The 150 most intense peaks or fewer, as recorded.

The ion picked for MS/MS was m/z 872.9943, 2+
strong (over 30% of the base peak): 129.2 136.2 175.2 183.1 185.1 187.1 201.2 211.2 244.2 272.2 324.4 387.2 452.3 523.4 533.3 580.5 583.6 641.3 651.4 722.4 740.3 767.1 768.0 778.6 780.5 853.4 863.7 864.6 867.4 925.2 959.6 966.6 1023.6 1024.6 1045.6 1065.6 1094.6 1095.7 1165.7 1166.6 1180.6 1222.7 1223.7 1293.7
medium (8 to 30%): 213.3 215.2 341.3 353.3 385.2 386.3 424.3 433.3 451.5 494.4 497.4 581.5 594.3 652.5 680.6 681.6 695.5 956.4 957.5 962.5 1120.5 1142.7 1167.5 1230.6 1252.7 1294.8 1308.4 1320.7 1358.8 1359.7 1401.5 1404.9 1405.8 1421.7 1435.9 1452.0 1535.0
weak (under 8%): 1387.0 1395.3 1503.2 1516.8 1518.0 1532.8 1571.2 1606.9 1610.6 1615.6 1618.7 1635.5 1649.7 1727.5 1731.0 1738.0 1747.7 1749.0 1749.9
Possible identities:
1. (+26)-IAIQAGAAGIIVSNHGAR, 0.90
Mods: an acetaldehyde adduct on the N-terminus | Monoisotopic mass: 1743.9744 Da | Bond coverage: 12 of 17 | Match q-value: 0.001 | Precursor neutral mass: 1743.974 Da
Fragment ions: 863.7 [parent-H2O++] | 1222.7 [y13+] | 1023.6 [y10+] | 211.2 [b2+] | 1293.7 [y14+] | 1094.6 [y11+] | 452.3 [b4+] | 853.4 [y8+] | 523.4 [b5+] | 1223.7 [y13+ M+1] | 580.5 [b6+] | 1095.7 [y11+ M+1] | 651.4 [b7+] | 324.4 [b3+] | 583.6 [y12++] | 740.3 [y7+] | 1024.6 [y10+ M+1] | 722.4 [b8+] | 1165.7 [y12+] | 641.3 [y6+] | 183.1 [a2+] | 175.2 [y1+] | 966.6 [y9+] | 1294.8 [y14+ M+1] | 424.3 [a4+] | 581.5 [b6+ M+1] | 652.5 [b7+ M+1] | 1421.7 [y15+] | 1535.0 [y16+] | 1516.8 [y16-H2O+] | 1518.0 [y16-H2O+ M+1]

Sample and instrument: organism=Arabidopsis thaliana. Sample conditions: material: seedlings; time: 10 days old. The proteins underwent trypsin digestion. Instrument = Orbitrap Fusion. Fragment m/z values are accurate only to about 0.5.